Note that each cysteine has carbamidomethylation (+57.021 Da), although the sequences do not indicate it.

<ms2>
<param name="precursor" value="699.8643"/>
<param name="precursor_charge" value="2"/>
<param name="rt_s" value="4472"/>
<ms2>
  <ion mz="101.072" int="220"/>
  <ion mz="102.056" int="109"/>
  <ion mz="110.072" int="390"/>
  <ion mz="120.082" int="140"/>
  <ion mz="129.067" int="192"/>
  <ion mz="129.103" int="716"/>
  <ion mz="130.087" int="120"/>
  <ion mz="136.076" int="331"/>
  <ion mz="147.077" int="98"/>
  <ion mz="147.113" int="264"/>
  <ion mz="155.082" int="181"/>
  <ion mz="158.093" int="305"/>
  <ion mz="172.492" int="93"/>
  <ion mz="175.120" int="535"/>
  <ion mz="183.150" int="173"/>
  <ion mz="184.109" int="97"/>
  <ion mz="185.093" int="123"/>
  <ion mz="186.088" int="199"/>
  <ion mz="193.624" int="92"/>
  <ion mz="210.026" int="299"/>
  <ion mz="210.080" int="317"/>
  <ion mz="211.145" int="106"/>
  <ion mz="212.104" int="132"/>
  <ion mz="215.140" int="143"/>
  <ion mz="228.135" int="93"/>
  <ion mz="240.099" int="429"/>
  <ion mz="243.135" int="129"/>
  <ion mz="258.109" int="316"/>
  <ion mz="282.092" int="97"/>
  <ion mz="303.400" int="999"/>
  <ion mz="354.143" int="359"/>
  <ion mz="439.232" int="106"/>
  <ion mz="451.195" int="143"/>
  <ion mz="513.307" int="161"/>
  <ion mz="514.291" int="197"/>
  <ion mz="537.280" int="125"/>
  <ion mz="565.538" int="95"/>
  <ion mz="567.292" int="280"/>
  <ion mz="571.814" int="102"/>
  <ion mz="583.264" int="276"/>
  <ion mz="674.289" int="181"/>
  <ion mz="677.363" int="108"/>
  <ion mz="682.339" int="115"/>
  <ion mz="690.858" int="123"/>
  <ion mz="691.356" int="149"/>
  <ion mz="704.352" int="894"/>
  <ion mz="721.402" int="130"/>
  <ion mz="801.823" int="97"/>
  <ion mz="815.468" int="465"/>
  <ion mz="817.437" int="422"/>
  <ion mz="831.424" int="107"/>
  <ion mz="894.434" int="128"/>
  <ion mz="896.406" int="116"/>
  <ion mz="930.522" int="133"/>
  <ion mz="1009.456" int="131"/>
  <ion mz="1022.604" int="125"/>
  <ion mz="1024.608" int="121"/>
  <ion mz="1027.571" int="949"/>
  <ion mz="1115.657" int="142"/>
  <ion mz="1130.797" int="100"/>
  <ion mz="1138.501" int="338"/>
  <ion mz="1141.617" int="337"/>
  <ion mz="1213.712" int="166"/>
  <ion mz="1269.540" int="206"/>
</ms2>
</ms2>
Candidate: EQNPLLHQYTR
Match confidence: 0.99
Not ruled out: none
Modified residues: none; Mass error: +6.3 ppm; Bonds covered: 8 of 10; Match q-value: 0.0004; Neutral mass: 1397.714 Da; Residues whose order the peaks leave open: E1-Q2, Y9-T10
Matched peaks: y8 at 1027.571, y5 at 704.352, y1 at 175.120, b2-H2O at 240.099, y6 at 817.437, immonium H at 110.072, b3-H2O at 354.143, y9 at 1141.617, immonium Y at 136.076, b2 at 258.109, y1-NH3 at 158.093, y4 at 567.292, immonium Q at 101.072, y8++ at 514.291, int PL-CO at 183.150, p-NH3++ at 691.356, b4-H2O at 451.195, y7 at 930.522, int NP at 212.104, p-H2O++ at 690.858, a1 at 102.056, b6-H2O at 677.363, int PL at 211.145, y3 at 439.232, int NP-CO at 184.109
Probably co-isolated: KMEDVEESFQR (2+, m/z 699.33): y4 at 537.280, y7 at 894.434, y9 at 1138.501, y10 at 1269.540

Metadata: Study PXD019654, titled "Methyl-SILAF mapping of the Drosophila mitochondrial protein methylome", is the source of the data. Sample organism: Drosophila melanogaster. The digest was prepared with trypsin. Fragmented using HCD.